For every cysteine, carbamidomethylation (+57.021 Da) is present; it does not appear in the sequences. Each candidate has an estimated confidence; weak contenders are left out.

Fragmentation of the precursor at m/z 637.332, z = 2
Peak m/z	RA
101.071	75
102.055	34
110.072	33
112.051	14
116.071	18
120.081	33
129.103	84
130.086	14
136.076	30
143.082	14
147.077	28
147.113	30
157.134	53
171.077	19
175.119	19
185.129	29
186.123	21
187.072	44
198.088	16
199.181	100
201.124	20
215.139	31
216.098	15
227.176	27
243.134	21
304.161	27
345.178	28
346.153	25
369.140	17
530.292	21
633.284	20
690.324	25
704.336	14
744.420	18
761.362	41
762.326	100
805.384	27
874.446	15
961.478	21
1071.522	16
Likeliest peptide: ALQSLACGKPTQ [very strong]
Modifications: only the fixed ones; Formula: C53H92N16O18S; Calculated mass: 1272.6496 Da; Bonds covered: 8 of 11; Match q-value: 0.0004; Residues whose order the peaks leave open: A1-L2, G8-K9, P10-T11
Peak annotations:
101.071,immonium Q
147.077,y1
157.134,a2
185.129,b2
345.178,y3
346.153,int CGK
530.292,y5
690.324,y6
761.362,y7
874.446,y8
961.478,y9
1071.522,y10-H2O

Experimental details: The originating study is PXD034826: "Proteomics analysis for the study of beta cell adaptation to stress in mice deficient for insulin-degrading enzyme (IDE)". Material from Mus musculus was analysed. Sample conditions: strain: NOD; material: pancreatic islets. Digestion: trypsin. What were the spectra measured on? timsTOF. Where isotope peaks gave a fragment's charge, it was converted to its singly charged m/z.